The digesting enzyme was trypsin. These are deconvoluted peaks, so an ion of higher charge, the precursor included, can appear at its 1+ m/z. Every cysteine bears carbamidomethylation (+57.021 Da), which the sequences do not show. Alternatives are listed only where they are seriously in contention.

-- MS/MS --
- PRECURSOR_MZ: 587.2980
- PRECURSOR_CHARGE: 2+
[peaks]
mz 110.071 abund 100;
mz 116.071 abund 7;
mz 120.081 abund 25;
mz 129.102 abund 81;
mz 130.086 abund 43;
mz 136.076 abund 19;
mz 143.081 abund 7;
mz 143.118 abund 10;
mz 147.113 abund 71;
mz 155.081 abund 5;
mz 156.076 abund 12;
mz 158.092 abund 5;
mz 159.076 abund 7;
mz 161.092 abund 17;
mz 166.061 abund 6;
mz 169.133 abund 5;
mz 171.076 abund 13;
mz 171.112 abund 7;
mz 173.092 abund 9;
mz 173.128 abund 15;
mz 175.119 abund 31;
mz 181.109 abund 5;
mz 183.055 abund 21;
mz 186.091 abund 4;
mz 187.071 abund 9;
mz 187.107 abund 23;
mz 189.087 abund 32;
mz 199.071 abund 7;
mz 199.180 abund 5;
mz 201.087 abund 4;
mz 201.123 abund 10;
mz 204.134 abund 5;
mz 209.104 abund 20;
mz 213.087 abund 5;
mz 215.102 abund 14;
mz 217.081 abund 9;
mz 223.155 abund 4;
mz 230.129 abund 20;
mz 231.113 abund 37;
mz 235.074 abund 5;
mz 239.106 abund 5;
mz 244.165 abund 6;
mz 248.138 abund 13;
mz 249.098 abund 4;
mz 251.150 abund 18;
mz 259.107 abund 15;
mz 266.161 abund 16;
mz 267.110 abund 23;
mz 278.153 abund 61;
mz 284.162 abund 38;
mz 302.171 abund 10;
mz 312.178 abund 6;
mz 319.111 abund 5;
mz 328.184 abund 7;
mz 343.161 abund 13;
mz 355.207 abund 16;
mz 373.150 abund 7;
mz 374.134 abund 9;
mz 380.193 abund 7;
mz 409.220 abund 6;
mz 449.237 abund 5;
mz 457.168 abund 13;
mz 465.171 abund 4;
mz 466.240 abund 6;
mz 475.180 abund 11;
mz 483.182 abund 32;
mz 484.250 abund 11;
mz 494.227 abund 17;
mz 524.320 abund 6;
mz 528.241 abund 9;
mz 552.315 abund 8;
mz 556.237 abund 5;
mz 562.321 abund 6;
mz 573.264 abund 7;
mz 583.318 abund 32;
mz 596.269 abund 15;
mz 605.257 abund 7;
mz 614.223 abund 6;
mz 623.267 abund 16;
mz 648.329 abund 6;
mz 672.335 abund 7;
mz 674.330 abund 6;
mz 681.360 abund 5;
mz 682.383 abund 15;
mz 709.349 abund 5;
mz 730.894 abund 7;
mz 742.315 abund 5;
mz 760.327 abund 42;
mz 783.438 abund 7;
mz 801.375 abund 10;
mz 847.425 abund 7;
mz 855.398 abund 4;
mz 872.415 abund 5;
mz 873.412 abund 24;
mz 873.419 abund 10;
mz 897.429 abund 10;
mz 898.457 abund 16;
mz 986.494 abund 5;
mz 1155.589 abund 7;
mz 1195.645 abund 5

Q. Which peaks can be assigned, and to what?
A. {"147.113": "y(1)", "355.207": "y(3)", "484.250": "y(4)", "583.318": "y(5)", "682.383": "y(6)", "783.438": "y(7)", "898.457": "y(8)", "129.102": "y(1)-H2O", "130.086": "y(1)-NH3", "266.161": "y(2)-H2O", "466.240": "y(4)-H2O", "259.107": "b(2)-NH3", "373.150": "b(3)-H2O", "374.134": "b(3)-NH3", "475.180": "b(4)-NH3", "573.264": "b(5)-H2O", "672.335": "b(6)-H2O", "801.375": "b(7)-H2O", "872.415": "b(8)-H2O", "248.138": "a(2)", "328.184": "int VVE", "110.071": "Imm-H", "120.081": "Imm-F"}

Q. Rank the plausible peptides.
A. QFDTVVEAHK
Est. probability: 99%

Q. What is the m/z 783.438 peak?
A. The peak at m/z 783.438 is the ion y(7), which here means the last 7 residues (TVVEAHK), charge 1+.